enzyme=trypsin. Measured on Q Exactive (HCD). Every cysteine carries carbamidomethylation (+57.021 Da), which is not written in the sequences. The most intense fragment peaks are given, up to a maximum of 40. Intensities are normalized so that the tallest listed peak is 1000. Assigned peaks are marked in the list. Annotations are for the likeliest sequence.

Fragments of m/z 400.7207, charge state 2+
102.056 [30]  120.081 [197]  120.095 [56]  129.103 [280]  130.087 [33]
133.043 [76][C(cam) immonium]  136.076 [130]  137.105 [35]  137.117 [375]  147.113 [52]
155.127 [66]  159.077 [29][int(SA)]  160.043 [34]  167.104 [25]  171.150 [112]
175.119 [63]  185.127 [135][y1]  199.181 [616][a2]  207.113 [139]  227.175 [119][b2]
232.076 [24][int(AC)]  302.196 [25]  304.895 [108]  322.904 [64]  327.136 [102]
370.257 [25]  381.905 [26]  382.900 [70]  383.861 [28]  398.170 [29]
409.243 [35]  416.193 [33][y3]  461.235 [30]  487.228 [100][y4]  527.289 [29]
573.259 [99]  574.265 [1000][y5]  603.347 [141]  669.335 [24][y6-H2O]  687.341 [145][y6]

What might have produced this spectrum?
LLSAACR[+10.0083] (near certain, 99%)

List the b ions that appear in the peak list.
b2.

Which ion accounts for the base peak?
The peak at m/z 574.265 is assigned to y5, which represents the last 5 residues (SAACR), charge 1+.